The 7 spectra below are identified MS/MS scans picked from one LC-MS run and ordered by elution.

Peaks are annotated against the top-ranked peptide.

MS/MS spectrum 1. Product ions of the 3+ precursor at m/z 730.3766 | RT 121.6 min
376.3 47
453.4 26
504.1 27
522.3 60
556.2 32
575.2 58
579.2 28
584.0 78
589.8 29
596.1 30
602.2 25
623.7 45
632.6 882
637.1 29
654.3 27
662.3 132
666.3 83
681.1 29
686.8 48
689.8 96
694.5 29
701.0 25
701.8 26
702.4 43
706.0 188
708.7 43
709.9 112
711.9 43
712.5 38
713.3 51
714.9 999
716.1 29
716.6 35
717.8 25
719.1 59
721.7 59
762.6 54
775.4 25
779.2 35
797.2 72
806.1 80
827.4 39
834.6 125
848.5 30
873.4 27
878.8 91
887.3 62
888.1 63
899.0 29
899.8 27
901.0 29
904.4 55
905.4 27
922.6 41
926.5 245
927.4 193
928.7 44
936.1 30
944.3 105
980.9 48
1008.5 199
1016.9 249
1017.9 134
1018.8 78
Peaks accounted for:
mz,ion
522.3,b2
632.6,b9++
666.3,y5
706.0,b10++
806.1,y13++ or b12++
834.6,y14++
878.8,b13-H2O++ or b13-NH3++
926.5,y7
944.3,b14++
1008.5,b15++
Assignment: (tmt)-YEGGRELNDFISYLQR
Match confidence: 99%
PTMs: a TMT 6/10/11-plex tag on the N-terminus; Species: Mus musculus; Residues the ladder does not order: Y1-E2, G3-D9, S12-L14

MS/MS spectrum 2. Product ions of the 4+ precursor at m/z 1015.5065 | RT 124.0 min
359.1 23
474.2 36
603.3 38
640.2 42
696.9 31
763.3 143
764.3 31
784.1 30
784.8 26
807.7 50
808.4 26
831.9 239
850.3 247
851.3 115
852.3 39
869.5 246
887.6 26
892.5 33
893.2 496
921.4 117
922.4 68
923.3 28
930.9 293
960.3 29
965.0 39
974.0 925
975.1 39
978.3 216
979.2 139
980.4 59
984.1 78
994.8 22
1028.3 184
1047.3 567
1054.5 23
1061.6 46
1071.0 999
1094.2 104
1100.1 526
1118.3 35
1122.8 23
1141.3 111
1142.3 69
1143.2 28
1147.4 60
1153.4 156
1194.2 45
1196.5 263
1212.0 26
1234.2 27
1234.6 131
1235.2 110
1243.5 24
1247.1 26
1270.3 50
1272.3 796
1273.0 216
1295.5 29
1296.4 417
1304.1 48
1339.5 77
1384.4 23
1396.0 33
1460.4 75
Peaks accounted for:
mz,ion
359.1,y3
474.2,y4
603.3,y5
696.9,b11++
763.3,y6
764.3,y6 iso1
850.3,y7
851.3,y7 iso1
869.5,b24+++
893.2,b25+++
921.4,y8
922.4,y8 iso1
930.9,b17++ or b26+++
960.3,y9-H2O
974.0,b27+++
978.3,y9
979.2,y9 iso1
1071.0,b30+++
1100.1,y20++
1141.3,y10
1142.3,y10 iso1
1234.6,b34+++
1272.3,b35+++
Assignment: (tmt)-STDRVLGAHILGPGAGEM(ox)VNEAALALEYGASC(cam)EDIAR
Match confidence: 99%
PTMs: a TMT 6/10/11-plex tag on the N-terminus, oxidation on M18 and carbamidomethylation on C32; Species: Mus musculus; Residues the ladder does not order: S1-L11, G12-E17, M18-L24, L26-E27, A36-R37

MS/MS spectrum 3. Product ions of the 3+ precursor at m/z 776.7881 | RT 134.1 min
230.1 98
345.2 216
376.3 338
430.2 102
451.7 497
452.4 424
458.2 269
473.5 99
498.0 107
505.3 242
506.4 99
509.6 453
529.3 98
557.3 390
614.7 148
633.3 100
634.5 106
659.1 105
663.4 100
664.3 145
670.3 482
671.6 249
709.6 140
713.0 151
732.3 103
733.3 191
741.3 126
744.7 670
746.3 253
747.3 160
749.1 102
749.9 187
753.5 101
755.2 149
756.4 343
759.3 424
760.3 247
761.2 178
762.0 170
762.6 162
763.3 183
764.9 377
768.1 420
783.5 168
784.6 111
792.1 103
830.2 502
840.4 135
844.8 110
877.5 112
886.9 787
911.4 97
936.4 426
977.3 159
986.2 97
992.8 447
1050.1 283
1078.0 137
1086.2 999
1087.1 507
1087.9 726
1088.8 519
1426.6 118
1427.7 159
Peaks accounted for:
mz,ion
345.2,b1
376.3,y1
430.2,a2
451.7,y5++
458.2,b2
473.5,y10+++
505.3,y2
506.4,y2 iso1
529.3,a3
557.3,b3
633.3,y3
659.1,y9++
670.3,b4
709.6,y10++
744.7,y11++
746.3,y4
747.3,y4 iso1
783.5,b5
792.1,b13++
830.2,y13++
840.4,b6
877.5,y14-H2O++
886.9,y14++
936.4,y15++
977.3,b16++
992.8,y16++
Assignment: (tmt)-DLVLLGATAVEDRLQEK(tmt)
Match confidence: 99%
PTMs: a TMT 6/10/11-plex tag on the N-terminus and a TMT 6/10/11-plex tag on K17; Residues the ladder does not order: A9-D12

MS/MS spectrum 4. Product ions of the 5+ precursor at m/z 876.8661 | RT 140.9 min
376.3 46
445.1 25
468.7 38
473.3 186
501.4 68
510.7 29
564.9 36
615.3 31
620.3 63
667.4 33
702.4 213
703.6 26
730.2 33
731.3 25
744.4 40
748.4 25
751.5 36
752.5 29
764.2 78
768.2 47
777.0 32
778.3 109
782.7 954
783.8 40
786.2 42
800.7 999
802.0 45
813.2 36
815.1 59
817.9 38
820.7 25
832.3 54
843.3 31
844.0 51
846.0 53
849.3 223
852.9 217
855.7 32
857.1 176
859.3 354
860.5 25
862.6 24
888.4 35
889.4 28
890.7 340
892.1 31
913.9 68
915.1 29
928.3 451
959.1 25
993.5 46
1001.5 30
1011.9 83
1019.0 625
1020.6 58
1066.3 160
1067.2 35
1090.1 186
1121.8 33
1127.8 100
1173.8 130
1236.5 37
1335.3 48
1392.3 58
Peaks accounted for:
mz,ion
376.3,y1
615.3,b4
702.4,y10++
782.7,b19+++
800.7,y12++
857.1,y13++
888.4,b7
928.3,b23+++
1011.9,y24+++
1019.0,y16++
1066.3,y25+++
Assignment: (tmt)-VSQAASDLLAYC(cam)EAHVREDPLIIPVPASENPFREK(tmt)
Match confidence: 99%
PTMs: a TMT 6/10/11-plex tag on the N-terminus, carbamidomethylation on C12 and a TMT 6/10/11-plex tag on K35; Species: Mus musculus; Residues the ladder does not order: V1-A4, A5-D7, L8-A10, C12-D19, P20-I22, P24-V25, P26-E34

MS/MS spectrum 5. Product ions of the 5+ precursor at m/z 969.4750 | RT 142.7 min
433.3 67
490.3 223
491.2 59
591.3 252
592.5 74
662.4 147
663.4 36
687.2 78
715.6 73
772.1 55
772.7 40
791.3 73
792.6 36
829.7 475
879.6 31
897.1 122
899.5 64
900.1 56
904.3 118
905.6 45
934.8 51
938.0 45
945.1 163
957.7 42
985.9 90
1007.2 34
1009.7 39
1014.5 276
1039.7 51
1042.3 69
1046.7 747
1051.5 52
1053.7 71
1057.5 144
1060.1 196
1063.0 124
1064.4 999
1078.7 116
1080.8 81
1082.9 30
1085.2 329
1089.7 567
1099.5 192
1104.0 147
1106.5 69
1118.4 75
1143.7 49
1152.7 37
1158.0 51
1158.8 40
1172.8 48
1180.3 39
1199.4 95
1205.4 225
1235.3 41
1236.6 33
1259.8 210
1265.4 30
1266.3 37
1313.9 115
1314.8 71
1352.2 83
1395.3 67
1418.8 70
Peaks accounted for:
mz,ion
433.3,y2
490.3,y3
491.2,y3 iso1
591.3,y4
592.5,y4 iso1
662.4,y5
663.4,y5 iso1
829.7,b20+++ or b12++
897.1,b22+++
904.3,b5
905.6,y7
1051.5,y8-NH3
1063.0,y27+++
1078.7,y17++ or a7
1106.5,b7
1313.9,b32+++ or y34+++
Assignment: (tmt)-FWEVISDEHGIDPTGTYHGDSDLQLDRISVYYNEATGGK(tmt)
Match confidence: 99%
PTMs: a TMT 6/10/11-plex tag on the N-terminus and a TMT 6/10/11-plex tag on K39; Species: Mus musculus; Residues the ladder does not order: F1-I5, S6-D7, E8-D12, P13-D22, L23-Y32, N33-E34, G38-K39

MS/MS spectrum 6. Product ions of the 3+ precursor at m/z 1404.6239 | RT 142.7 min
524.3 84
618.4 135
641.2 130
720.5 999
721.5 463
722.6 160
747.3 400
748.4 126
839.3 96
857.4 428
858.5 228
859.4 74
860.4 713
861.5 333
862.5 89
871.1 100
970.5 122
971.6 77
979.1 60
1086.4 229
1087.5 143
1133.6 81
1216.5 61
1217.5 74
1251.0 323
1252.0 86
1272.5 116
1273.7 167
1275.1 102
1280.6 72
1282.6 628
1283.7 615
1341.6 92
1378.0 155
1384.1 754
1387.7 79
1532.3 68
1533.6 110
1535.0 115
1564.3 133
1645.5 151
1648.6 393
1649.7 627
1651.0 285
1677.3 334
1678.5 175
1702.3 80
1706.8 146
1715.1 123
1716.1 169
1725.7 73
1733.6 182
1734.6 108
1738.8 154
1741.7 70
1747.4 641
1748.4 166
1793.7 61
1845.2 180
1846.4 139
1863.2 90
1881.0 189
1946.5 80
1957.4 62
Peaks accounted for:
mz,ion
524.3,y4
618.4,b3
720.5,y6
721.5,y6 iso1
747.3,b4
748.4,b4 iso1
857.4,y7
858.5,y7 iso1
860.4,b5
861.5,b5 iso1
871.1,y15++
970.5,y8
971.6,y8 iso1
979.1,y17++
1086.4,b7
1087.5,b7 iso1
1133.6,y9
1272.5,b8
1273.7,y23-H2O++
1275.1,y33+++
1280.6,y10
1282.6,y23++
1533.6,b10
1648.6,b11
1733.6,y30++
1845.2,b30++
Assignment: (tmt)-C(cam)VEELPEWNFDGSSTFQSEGSNSDM(ox)YLHPVAMFR
Match confidence: 90%
PTMs: a TMT 6/10/11-plex tag on the N-terminus, carbamidomethylation on C1 and oxidation on M25; Species: Mus musculus; Residues the ladder does not order: V2-E3, P6-E7, N9-F10, G12-Q17, S18-E19, G20-D24, P29-V30, A31-R34

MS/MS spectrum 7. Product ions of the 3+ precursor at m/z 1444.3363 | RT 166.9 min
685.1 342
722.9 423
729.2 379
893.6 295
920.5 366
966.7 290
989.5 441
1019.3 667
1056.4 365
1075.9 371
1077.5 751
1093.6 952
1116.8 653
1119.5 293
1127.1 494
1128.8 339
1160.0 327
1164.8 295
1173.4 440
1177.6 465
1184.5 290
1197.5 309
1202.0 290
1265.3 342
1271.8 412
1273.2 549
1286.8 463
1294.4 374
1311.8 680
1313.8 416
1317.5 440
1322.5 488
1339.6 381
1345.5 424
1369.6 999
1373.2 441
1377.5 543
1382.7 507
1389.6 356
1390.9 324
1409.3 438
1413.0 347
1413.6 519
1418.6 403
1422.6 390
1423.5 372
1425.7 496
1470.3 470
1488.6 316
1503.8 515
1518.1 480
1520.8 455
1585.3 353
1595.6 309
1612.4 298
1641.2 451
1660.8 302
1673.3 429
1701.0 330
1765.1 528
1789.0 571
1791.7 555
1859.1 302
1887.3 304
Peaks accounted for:
mz,ion
729.2,b5
1056.4,b8
1116.8,y20++
1127.1,y9
1184.5,b20-NH3++ or b20-H2O++
1294.4,y23++
1369.6,b11
1612.4,b13
1789.0,b31++
1859.1,y33++
Assignment: (tmt)-SLGQNPTEAELQDMINEVDADGNGTIDFPEFLTM(ox)M(ox)AR
Match confidence: 85%
PTMs: a TMT 6/10/11-plex tag on the N-terminus, oxidation on M34 and oxidation on M35; Residues the ladder does not order: S1-Q4, P6-E8, A9-L11, Q12-D13, I15-E17, V18-F28, P29-F31, L32-R37

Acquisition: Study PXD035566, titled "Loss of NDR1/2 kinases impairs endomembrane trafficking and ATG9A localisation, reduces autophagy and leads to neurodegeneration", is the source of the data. Sample: Mus musculus. Hippocampus lysis, trypsin digestion, TMT 10-plex labelling, pooling, C18 cleanup, sequential TiO2/Fe-NTA phosphoenrichment (flow-through for total proteome), high-pH reversed-phase fractionation; DDA on Orbitrap Eclipse with HCD MS2 or SPS MS3. Sample conditions: strain: C57BL/6J background; material: hippocampus; time: postnatal day 20; extract: total proteome (phospho-enrichment flow-through), high-pH reversed-phase fraction; tmt mix: 5 control and 5 Ndr1/2 double knockout hippocampi; fraction: high-pH fraction 4. Cleaved with trypsin. Mass spectrometer: Orbitrap Eclipse. Fragmentation method: CID. Expect fragment mass errors of up to 0.5 m/z.